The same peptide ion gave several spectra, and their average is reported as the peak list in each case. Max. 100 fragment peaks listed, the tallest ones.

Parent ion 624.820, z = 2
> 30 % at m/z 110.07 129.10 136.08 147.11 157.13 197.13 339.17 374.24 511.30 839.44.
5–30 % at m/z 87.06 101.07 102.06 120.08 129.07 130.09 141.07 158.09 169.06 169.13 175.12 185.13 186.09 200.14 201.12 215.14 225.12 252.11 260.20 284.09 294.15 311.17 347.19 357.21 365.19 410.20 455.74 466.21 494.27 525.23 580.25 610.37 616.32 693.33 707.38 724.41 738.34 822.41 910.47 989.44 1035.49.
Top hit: Q[Gln->pyro-Glu]INADNVHNLK (0.99)
Modifications: cyclisation to pyroglutamate on Q1
Elemental formula: C53H85N17O18
Theoretical neutral mass: 1247.6258 Da
Explained intensity: 73%
Cleavages seen: 9 of 10
Protein's organism: Escherichia coli
Residues the ladder does not order: Q1-I2
Peak identities:
339.17 b3+
197.13 a2+
147.11 y1+
129.10 y1-H2O+
511.30 y4+
110.07 immonium H
374.24 y3+
839.44 y7+
130.09 y1-NH3+
225.12 b2+
87.06 immonium N
410.20 b4+
724.41 y6+
252.11 int HN
186.09 int NA
158.09 int NA-CO
260.20 y2+
910.47 y8+
610.37 y5+
455.74 y8++
365.19 int HNL
357.21 y3-NH3+
738.34 b7+
989.44 b9+
494.27 y4-NH3+
525.23 b5+
822.41 y7-NH3+
466.21 int DNVH
311.17 a3+
707.38 y6-NH3+

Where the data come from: The sample originates from Escherichia coli. Fragmentation type: HCD.